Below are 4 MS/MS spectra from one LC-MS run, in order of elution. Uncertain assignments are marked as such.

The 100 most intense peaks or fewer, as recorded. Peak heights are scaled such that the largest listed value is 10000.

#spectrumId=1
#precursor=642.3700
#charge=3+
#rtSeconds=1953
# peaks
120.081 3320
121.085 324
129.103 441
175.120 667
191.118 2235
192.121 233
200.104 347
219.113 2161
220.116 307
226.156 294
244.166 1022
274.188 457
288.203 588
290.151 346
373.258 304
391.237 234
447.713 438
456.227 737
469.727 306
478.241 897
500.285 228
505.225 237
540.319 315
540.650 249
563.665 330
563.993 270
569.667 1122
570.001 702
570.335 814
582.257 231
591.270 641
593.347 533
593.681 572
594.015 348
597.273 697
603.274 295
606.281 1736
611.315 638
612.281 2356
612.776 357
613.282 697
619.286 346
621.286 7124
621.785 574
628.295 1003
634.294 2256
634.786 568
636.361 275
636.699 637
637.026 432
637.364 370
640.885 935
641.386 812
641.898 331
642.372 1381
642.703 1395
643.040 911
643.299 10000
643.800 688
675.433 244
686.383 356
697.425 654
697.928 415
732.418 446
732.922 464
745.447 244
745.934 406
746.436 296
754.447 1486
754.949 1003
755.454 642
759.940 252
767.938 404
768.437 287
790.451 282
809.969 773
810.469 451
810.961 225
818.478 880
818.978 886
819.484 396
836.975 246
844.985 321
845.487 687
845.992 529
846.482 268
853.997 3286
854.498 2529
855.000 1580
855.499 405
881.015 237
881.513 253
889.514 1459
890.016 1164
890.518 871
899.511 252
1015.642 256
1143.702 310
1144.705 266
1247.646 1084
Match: FAAQNLHQNLIRKFPK [confident]
Elemental formula: C89H141N27O21
Backbone bonds with an ion: 10 of 15
Measured neutral mass: 1924.088 Da
Annotation:
- 120.081: imm F
- 853.997: y14++
- 854.498: y14++ 13C
- 191.118: a2+
- 219.113: b2+
- 855.000: y14++ 13C2
- 754.447: y12++
- 889.514: y15++
- 642.703: p+++ 13C
- 642.372: p+++
- 890.016: y15++ 13C
- 569.667: y14+++
- 244.166: y2+
- 754.949: y12++ 13C
- 643.040: p+++ 13C2
- 818.978: y13++ 13C
- 818.478: y13++
- 890.518: y15++ 13C2
- 570.335: y14+++ 13C2
- 809.969: y13-NH3++
- 570.001: y14+++ 13C
- 845.487: y14-NH3++
- 697.425: y11++
- 755.454: y12++ 13C2
- 636.699: p-NH3+++
- 593.681: y15+++ 13C
- 593.347: y15+++
- 845.992: y14-NH3++ 13C
- 810.469: y13-NH3++ 13C
- 129.103: y1-H2O+
- 697.928: y11++ 13C
- 745.934: y12-NH3++
- 855.499: y14++ 13C3
- 767.938: b13++
- 819.484: y13++ 13C2
- 594.015: y15+++ 13C2
- 290.151: b3+
- 121.085: imm F 13C
- 1143.702: y9+
- 220.116: b2+ 13C
- 746.436: y12-NH3++ 13C
- 226.156: y2-H2O+
- 768.437: b13++ 13C
- 636.361: p-H2O+++
- 1144.705: y9+ 13C
- 1015.642: y8+
- 675.433: y5+
- 391.237: y3+
- 192.121: a2+ 13C

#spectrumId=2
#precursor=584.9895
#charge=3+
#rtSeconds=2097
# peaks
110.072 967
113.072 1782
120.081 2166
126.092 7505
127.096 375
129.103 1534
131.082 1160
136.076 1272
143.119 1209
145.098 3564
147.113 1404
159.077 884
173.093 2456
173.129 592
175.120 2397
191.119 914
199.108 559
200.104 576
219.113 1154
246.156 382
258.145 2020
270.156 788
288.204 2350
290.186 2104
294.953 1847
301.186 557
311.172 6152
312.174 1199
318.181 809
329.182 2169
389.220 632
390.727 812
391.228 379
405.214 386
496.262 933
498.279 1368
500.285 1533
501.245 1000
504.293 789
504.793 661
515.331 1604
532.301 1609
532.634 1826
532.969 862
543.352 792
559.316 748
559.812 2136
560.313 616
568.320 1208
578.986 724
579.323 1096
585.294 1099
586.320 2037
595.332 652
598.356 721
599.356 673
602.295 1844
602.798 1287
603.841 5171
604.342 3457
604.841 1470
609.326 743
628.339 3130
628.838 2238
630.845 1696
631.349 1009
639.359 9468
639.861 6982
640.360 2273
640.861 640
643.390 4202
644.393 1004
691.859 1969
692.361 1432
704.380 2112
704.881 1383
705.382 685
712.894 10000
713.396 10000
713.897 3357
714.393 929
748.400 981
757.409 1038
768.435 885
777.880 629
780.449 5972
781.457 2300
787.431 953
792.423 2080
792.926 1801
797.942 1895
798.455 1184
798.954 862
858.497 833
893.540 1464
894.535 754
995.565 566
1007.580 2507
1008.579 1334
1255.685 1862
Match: ASK(+42.01)FAAQNLHQNLIR [leaning]; else (+42.01)-ASKFAAQNLHQNLIR [doubtful]
The doubt is over which residue is modified.
Measured neutral mass: 1751.947 Da
Annotation, taking the likeliest candidate:
- 712.894: y12++
- 713.396: y12++ 13C
- 639.359: y11++
- 126.092: imm K(ac)-NH3
- 639.861: y11++ 13C
- 311.172: b3-H2O+
- 780.449: y6+
- 603.841: y10++
- 643.390: y5+
- 604.342: y10++ 13C
- 713.897: y12++ 13C2
- 1007.580: y8+
- 175.120: y1+
- 288.204: y2+
- 781.457: y6+ 13C
- 640.360: y11++ 13C2
- 329.182: b3+
- 120.081: imm F
- 559.812: y9-NH3++
- 704.380: y12-NH3++
- 290.186: internal K(+42.01)F-CO
- 258.145: internal SK(+42.01)
- 797.942: y13++
- 532.634: y13+++ 13C
- 630.845: y11-NH3++
- 532.301: y13+++
- 515.331: y4+
- 604.841: y10++ 13C2
- 893.540: y7+
- 704.881: y12-NH3++ 13C
- 1008.579: y8+ 13C
- 143.119: imm K(ac)
- 568.320: y9++
- 312.174: b3-H2O+ 13C
- 131.082: a2+
- 219.113: internal FA
- 579.323: p-H2O+++ 13C
- 631.349: y11-NH3++ 13C
- 644.393: y5+ 13C
- 110.072: imm H
- 714.393: y12++ 13C3
- 191.119: internal FA-CO
- 159.077: b2+
- 532.969: y13+++ 13C2
- 390.727: y6++
- 318.181: internal K(+42.01)F
- 504.293: y8++
- 894.535: y7+ 13C
- 578.986: p-H2O+++
- 705.382: y12-NH3++ 13C2
- 504.793: y8++ 13C
- 595.332: y10-NH3++
- 640.861: y11++ 13C3
- 389.220: internal K(+42.01)FA
- 560.313: y9-NH3++ 13C
- 200.104: internal AQ
- 301.186: a3+
- 405.214: internal SK(+42.01)F
- 391.228: y6++ 13C
- 127.096: imm K(ac)-NH3 13C

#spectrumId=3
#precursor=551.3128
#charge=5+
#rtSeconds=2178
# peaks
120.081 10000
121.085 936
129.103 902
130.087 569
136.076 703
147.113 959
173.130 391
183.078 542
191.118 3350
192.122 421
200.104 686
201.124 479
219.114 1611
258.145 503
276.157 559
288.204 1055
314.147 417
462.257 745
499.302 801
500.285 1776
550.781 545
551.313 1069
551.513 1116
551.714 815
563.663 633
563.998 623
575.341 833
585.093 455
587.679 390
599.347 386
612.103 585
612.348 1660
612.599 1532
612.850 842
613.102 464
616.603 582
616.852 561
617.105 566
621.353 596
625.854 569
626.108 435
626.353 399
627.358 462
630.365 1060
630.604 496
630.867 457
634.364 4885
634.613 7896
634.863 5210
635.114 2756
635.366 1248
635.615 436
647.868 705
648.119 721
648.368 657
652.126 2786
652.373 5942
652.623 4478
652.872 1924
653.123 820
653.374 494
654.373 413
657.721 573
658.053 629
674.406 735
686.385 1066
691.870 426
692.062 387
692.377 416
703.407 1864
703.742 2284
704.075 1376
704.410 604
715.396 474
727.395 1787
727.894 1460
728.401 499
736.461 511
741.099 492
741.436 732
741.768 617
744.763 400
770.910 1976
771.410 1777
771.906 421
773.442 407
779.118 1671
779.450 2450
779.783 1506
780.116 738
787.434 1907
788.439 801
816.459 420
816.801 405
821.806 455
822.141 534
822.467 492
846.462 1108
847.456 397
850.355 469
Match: FAAQNLHQNLIRKFPKGDVISVEK [confident]
Elemental formula: C125H202N36O34
Backbone bonds with an ion: 12 of 23
Measured neutral mass: 2751.528 Da
Annotation:
- 120.081: imm F
- 191.118: a2+
- 779.450: y20+++ 13C
- 703.742: y18+++ 13C
- 703.407: y18+++
- 779.118: y20+++
- 219.114: b2+
- 779.783: y20+++ 13C2
- 704.075: y18+++ 13C2
- 551.513: p^5 13C
- 846.462: y8+
- 551.313: p^5
- 147.113: y1+
- 121.085: imm F 13C
- 129.103: y1-H2O+
- 575.341: y5+
- 551.714: p^5 13C2
- 462.257: y4+
- 780.116: y20+++ 13C3
- 674.406: y6+
- 741.436: y19+++ 13C
- 658.053: y17+++ 13C
- 741.768: y19+++ 13C2
- 704.410: y18+++ 13C3
- 657.721: y17+++
- 130.087: y1-NH3+
- 276.157: y2+
- 822.141: y21+++ 13C
- 258.145: y2-H2O+
- 741.099: y19+++
- 821.806: y21+++
- 192.122: a2+ 13C
- 314.147: internal AQN

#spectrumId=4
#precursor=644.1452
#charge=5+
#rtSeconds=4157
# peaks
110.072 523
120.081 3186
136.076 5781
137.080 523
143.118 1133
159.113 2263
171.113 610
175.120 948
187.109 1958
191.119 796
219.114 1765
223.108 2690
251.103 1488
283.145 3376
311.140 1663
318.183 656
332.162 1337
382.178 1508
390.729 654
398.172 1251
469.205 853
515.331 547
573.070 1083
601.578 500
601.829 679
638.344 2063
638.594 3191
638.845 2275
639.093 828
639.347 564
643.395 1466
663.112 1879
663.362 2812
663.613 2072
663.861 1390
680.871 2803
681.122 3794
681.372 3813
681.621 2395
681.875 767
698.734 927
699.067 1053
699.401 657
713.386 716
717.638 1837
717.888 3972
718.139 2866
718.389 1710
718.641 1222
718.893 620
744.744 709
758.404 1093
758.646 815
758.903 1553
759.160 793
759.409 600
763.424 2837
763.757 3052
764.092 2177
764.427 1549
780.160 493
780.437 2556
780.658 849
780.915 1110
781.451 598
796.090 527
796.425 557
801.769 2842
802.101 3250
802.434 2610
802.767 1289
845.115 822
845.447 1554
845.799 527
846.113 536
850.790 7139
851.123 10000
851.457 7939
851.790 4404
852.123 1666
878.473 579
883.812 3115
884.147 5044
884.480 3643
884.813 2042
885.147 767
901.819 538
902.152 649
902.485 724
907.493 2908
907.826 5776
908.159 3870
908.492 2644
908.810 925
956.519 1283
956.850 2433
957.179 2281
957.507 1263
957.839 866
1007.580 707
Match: VSYFAVFDGHGGIRASKFAAQNLHQNLIR [confident]
Elemental formula: C146H222N44O39
Backbone bonds with an ion: 12 of 28
Measured neutral mass: 3215.690 Da
Annotation:
- 851.123: y23+++ 13C
- 851.457: y23+++ 13C2
- 850.790: y23+++
- 136.076: imm Y
- 907.826: y25+++ 13C
- 884.147: y24+++ 13C
- 851.790: y23+++ 13C3
- 908.159: y25+++ 13C2
- 884.480: y24+++ 13C2
- 802.101: y22+++ 13C
- 120.081: imm F
- 883.812: y24+++
- 763.757: y21+++ 13C
- 907.493: y25+++
- 801.769: y22+++
- 763.424: y21+++
- 908.492: y25+++ 13C3
- 802.434: y22+++ 13C2
- 956.850: y26+++ 13C
- 957.179: y26+++ 13C2
- 159.113: a2+
- 764.092: y21+++ 13C2
- 884.813: y24+++ 13C3
- 187.109: b2+
- 764.427: y21+++ 13C3
- 382.178: internal YFA
- 332.162: b3-H2O+
- 802.767: y22+++ 13C3
- 956.519: y26+++
- 957.507: y26+++ 13C3
- 398.172: internal SYF
- 699.067: y19+++ 13C
- 175.120: y1+
- 698.734: y19+++
- 1007.580: y8+
- 699.401: y19+++ 13C2
- 318.183: internal FAV
- 390.729: y6++
- 515.331: y4+
- 110.072: imm H
- 137.080: imm Y 13C

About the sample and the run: The sample was sourced from Homo sapiens. Proteolytic enzyme: trypsin. The technique used to fragment the peptides was HCD.